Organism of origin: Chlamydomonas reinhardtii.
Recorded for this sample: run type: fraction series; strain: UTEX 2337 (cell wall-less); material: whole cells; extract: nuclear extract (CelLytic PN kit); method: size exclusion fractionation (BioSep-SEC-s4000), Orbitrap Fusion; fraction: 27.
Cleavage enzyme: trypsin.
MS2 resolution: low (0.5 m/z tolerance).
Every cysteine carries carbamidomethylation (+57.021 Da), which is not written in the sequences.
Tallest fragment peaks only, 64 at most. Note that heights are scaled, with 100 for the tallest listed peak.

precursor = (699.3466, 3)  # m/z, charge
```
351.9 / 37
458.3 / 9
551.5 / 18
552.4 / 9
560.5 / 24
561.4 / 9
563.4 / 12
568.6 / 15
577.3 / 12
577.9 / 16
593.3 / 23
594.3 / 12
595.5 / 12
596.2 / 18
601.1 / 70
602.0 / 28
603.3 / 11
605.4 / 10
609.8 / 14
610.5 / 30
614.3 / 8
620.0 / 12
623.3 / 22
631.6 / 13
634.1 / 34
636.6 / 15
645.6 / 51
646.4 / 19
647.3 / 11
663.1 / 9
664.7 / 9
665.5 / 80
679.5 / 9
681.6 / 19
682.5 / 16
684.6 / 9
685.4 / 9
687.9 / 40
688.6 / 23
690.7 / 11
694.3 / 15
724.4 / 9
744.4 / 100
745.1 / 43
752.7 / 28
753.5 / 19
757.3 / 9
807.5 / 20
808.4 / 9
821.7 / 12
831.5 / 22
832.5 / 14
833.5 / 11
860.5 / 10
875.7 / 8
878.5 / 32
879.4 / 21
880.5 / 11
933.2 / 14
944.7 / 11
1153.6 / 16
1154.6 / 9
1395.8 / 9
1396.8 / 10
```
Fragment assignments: 551.5 -> b11-H2O^2+, 560.5 -> b11^2+, 593.3 -> y5, 594.3 -> y5 isotope, 601.1 -> b12-H2O^2+, 603.3 -> b6-H2O, 609.8 -> b12^2+, 636.6 -> b13-H2O^2+, 645.6 -> b13^2+, 694.3 -> y6, 752.7 -> b15^2+, 807.5 -> y7, 808.4 -> y7 isotope, 860.5 -> y8-H2O, 878.5 -> y8, 879.4 -> y8 isotope, 933.2 -> b18^2+
Proposed peptide: YPAAMSLVANTVALTCNSGR (confidence 90%)
Formula: C88H146N26O29S2 | Precursor error: -0.5 ppm | Explained intensity: 31% | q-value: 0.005 | Protein: Flagellar associated protein (CHLRE_12g487700v5, A0A2K3D2B3) | Protein positions: 413-432 | Taxon: Chlamydomonas reinhardtii | Observed mass: 2095.018 Da